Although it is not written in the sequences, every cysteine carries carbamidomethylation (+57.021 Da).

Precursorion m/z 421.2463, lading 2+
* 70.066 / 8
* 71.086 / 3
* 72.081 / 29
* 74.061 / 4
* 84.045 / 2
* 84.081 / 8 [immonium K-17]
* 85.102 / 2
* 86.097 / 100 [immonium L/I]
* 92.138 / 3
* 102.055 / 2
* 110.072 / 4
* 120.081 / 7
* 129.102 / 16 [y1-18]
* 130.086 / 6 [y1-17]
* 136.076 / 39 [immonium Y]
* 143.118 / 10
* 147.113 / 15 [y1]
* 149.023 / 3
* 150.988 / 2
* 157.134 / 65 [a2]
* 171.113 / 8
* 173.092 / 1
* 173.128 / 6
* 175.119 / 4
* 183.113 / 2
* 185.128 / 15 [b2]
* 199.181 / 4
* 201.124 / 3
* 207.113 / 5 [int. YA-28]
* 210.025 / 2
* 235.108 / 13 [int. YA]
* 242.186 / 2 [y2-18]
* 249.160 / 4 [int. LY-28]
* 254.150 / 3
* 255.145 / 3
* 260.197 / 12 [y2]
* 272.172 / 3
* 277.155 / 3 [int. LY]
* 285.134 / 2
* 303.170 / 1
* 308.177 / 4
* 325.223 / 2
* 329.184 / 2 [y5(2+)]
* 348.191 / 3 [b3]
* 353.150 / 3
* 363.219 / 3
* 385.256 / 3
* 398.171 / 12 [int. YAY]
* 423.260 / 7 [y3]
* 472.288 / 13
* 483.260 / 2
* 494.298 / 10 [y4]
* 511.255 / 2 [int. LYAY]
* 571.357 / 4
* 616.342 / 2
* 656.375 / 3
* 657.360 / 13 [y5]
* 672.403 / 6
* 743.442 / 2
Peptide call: ALYAYLK
Confidence: high
Precursor mass error: +4.2 ppm | Bond coverage: 5 of 6 | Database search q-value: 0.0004 | Neutral mass: 840.478 Da | Residues the ladder does not order: A1-L2
Another precursor seems to contribute: VATVSLPR [z=2] - 171.113: b2; 175.119: y1; 272.172: y2; 385.256: y3; 472.288: y4; 571.357: y5; 672.403: y6; 743.442: y7

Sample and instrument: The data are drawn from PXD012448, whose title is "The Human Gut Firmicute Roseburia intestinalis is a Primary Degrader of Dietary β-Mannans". Sample species: Roseburia intestinalis L1-82. Sample details: strain: L1-82; genome: PRJNA30005; medium: YCFA with 0.5% acetylated galactoglucomannan; time: mid-exponential phase. For digestion, trypsin was used. Data were collected with HCD fragmentation on Q Exactive.